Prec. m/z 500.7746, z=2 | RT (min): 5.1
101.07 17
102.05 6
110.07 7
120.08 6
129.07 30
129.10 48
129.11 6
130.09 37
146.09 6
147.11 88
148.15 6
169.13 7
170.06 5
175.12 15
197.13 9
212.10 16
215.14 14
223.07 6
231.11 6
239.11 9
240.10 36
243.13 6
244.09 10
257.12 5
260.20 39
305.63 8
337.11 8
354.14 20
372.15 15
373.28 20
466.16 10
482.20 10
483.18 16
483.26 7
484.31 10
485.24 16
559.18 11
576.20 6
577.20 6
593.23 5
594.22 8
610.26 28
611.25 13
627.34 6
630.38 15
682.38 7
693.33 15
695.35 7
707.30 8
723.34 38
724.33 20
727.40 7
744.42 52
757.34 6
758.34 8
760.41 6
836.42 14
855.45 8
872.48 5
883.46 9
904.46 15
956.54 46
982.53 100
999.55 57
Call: QQNEQLIK, probability 99%
Calculated mass: 999.5349 Da; Mass error: -0.3 ppm; Explained intensity: 50%; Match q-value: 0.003
Ions assigned: 101.07: a1, 102.05: immonium E, 129.10: y1-H2O, 130.09: y1-NH3, 147.11: y1, 239.11: b2-H2O, 240.10: b2-NH3, 244.09: int. NE, 257.12: b2, 260.20: y2, 354.14: b3-NH3, 372.15: int. QNE, 373.28: y3, 482.20: b4-H2O, 484.31: y4-NH3, 485.24: int. NEQL, 610.26: b5-H2O, 630.38: y5, 723.34: b6-H2O, 727.40: y6-NH3, 744.42: y6, 836.42: b7-H2O, 855.45: y7-NH3, 872.48: y7

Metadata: The proteins underwent trypsin digestion. MS instrument: Orbitrap Fusion Lumos.